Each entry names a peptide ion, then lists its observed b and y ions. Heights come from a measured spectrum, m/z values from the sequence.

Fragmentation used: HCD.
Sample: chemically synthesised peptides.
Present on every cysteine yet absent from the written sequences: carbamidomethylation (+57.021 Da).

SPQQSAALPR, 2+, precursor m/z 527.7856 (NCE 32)
175.119; 8 <y1> / 185.092; 31 <b2> / 272.172; 48 <y2> / 313.151; 12 <b3> / 385.256; 20 <y3> / 435.743; 7 <y8^2> / 441.209; 16 <b4> / 456.293; 33 <y4> / 484.270; 63 <y9^2> / 527.330; 49 <y5>
599.278; 3 <b6> / 614.362; 100 <y6> / 670.315; 5 <b7> / 742.421; 89 <y7> / 783.400; 2 <b8> / 870.479; 46 <y8> / 967.532; 1 <y9>

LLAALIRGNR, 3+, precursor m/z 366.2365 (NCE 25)
175.119; 1 <y1> / 227.175; 4 <b2> / 346.183; 1 <y3> / 364.730; 1 <y6^2> / 400.248; 6 <y7^2> / 435.767; 100 <y8^2> / 492.309; 40 <y9^2>

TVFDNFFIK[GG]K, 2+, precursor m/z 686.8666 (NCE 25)
147.113; 13 <y1> / 201.123; 60 <b2> / 348.192; 8 <b3> / 389.251; 24 <y2> / 455.761; 2 <y6^2> / 463.219; 5 <b4> / 502.335; 16 <y3> / 513.274; 1 <y7^2> / 577.262; 3 <b5> / 586.809; 99 <y8^2>
636.343; 7 <y9^2> / 649.403; 31 <y4> / 724.330; 5 <b6> / 796.472; 16 <y5> / 871.398; 2 <b7> / 910.515; 21 <y6> / 984.483; 2 <b8> / 1025.542; 37 <y7> / 1172.610; 100 <y8> / 1226.620; 5 <b9>

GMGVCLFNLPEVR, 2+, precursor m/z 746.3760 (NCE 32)
175.119; 13 <y1> / 189.069; 16 <b2> / 246.091; 41 <b3> / 274.187; 24 <y2> / 345.159; 9 <b4> / 403.230; 3 <y3> / 500.283; 79 <y4> / 505.190; 3 <b5> / 574.300; 2 <y9^2> / 613.367; 25 <y5>
618.274; 3 <b6> / 727.410; 52 <y6> / 874.478; 88 <y7> / 987.562; 51 <y8> / 992.469; 2 <b9> / 1147.593; 100 <y9> / 1246.661; 3 <y10> / 1303.683; 12 <y11>

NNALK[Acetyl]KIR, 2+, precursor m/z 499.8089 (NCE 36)
175.119; 49 <y1> / 229.093; 77 <b2> / 288.203; 42 <y2> / 293.705; 9 <y4^2> / 300.130; 45 <b3> / 350.247; 13 <y5^2> / 385.766; 21 <y6^2> / 416.298; 42 <y3> / 442.787; 22 <y7^2> / 586.404; 87 <y4>
699.488; 99 <y5> / 770.525; 100 <y6> / 884.568; 13 <y7>

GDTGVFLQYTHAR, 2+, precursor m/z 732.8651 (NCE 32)
173.056; 3 <b2> / 175.119; 13 <y1> / 246.156; 8 <y2> / 274.103; 8 <b3> / 331.125; 16 <b4> / 383.215; 12 <y3> / 430.193; 15 <b5> / 444.738; 3 <y7^2> / 484.263; 15 <y4> / 518.272; 11 <y8^2>
567.806; 3 <y9^2> / 577.262; 5 <b6> / 596.317; 4 <y10^2> / 646.841; 6 <y11^2> / 647.326; 36 <y5> / 690.346; 7 <b7> / 775.385; 52 <y6> / 888.469; 52 <y7> / 1035.537; 100 <y8> / 1134.605; 8 <y9>
1191.627; 10 <y10>

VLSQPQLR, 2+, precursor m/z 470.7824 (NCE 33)
175.119; 9 <y1> / 213.160; 18 <b2> / 257.161; 3 <y4^2> / 288.203; 2 <y2> / 300.192; 2 <b3> / 416.262; 2 <y3> / 513.314; 57 <y4> / 641.373; 9 <y5> / 728.405; 100 <y6> / 841.489; 14 <y7>

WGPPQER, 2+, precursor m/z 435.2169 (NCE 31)
175.119; 13 <y1> / 244.108; 10 <b2> / 265.140; 14 <y4^2> / 304.162; 3 <y2> / 313.666; 96 <y5^2> / 341.161; 2 <b3> / 432.220; 5 <y3> / 529.273; 71 <y4> / 626.326; 71 <y5> / 683.347; 100 <y6>

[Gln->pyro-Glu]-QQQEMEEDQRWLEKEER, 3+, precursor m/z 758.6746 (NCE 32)
175.119; 17 <y1> / 240.098; 59 <b2> / 304.162; 31 <y2> / 368.156; 46 <b3> / 433.204; 6 <y3> / 497.199; 33 <b4> / 561.299; 13 <y4> / 573.307; 7 <y8^2> / 637.336; 88 <y9^2> / 690.342; 13 <y5>
694.849; 29 <y10^2> / 759.371; 95 <y11^2> / 803.426; 6 <y6> / 823.892; 75 <y12^2> / 889.412; 100 <y13^2> / 953.934; 54 <y14^2> / 989.505; 7 <y7> / 1017.963; 18 <y15^2>

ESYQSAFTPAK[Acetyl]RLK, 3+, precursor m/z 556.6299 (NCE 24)
217.082; 3 <b2> / 377.750; 9 <y6^2> / 428.274; 9 <y7^2> / 501.808; 15 <y8^2> / 537.327; 26 <y9^2> / 580.843; 100 <y10^2> / 644.872; 36 <y11^2> / 726.404; 25 <y12^2> / 754.493; 9 <y6> / 769.920; 7 <y13^2>
855.541; 2 <y7>

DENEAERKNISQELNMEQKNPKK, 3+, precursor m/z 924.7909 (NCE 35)
147.113; 20 <y1> / 245.077; 50 <b2> / 275.208; 27 <y2> / 359.120; 27 <b3> / 372.261; 100 <y3> / 486.303; 39 <y4> / 488.162; 22 <b4> / 543.744; 30 <b9^2> / 558.795; 4 <y9^2> / 559.199; 6 <b5>
600.286; 16 <b10^2> / 614.398; 14 <y5> / 615.337; 8 <y10^2> / 643.802; 8 <b11^2> / 688.242; 5 <b6> / 707.831; 8 <b12^2> / 742.457; 16 <y6> / 772.353; 19 <b13^2> / 787.404; 4 <y13^2> / 828.895; 10 <b14^2>
844.343; 18 <b7> / 871.500; 33 <y7> / 885.916; 18 <b15^2> / 951.437; 5 <b16^2> / 972.438; 20 <b8> / 1002.540; 28 <y8> / 1015.958; 9 <b17^2> / 1086.481; 14 <b9> / 1116.583; 48 <y9> / 1143.105; 9 <y19^2>
1144.035; 16 <b19^2> / 1199.565; 12 <b10> / 1201.056; 16 <b20^2> / 1229.667; 17 <y10> / 1286.597; 6 <b11> / 1358.710; 8 <y11>

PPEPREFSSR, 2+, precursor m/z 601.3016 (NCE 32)
175.119; 17 <y1> / 195.113; 4 <b2> / 262.151; 2 <y2> / 324.155; 10 <b3> / 349.183; 2 <y3> / 439.728; 100 <y7^2> / 496.251; 10 <y4> / 504.249; 12 <y8^2> / 514.246; 2 <b9^2> / 552.775; 30 <y9^2>
577.309; 2 <b5> / 625.294; 5 <y5> / 706.352; 4 <b6> / 878.448; 7 <y7> / 1027.484; 5 <b9> / 1104.543; 2 <y9>

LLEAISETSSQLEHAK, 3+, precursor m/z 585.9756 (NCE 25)
147.113; 1 <y1> / 218.150; 2 <y2> / 227.175; 30 <b2> / 355.209; 3 <y3> / 356.218; 5 <b3> / 427.255; 5 <b4> / 484.251; 3 <y4> / 500.757; 3 <y9^2> / 540.339; 2 <b5> / 565.278; 2 <y10^2>
597.336; 3 <y5> / 608.794; 21 <y11^2> / 665.336; 16 <y12^2> / 700.854; 25 <y13^2> / 725.394; 1 <y6> / 765.376; 100 <y14^2> / 812.426; 4 <y7> / 821.918; 17 <y15^2> / 899.458; 4 <y8> / 1000.506; 5 <y9>
1129.548; 2 <y10> / 1216.580; 6 <y11>

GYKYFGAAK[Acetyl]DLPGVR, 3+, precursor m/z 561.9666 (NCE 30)
175.119; 8 <y1> / 214.634; 19 <y4^2> / 221.092; 1 <b2> / 271.176; 2 <y5^2> / 331.209; 8 <y3> / 349.187; 1 <b3> / 413.743; 13 <y7^2> / 428.262; 100 <y4> / 449.261; 6 <y8^2> / 512.250; 8 <b4>
514.764; 2 <b9^2> / 541.346; 37 <y5> / 572.277; 2 <b10^2> / 656.373; 78 <y6> / 659.319; 11 <b5> / 716.340; 5 <b6> / 732.404; 7 <y13^2> / 787.377; 17 <b7> / 826.478; 18 <y7> / 858.414; 15 <b8>
897.515; 6 <y8> / 1025.574; 1 <y10> / 1028.520; 2 <b9> / 1143.547; 16 <b10> / 1256.631; 1 <b11>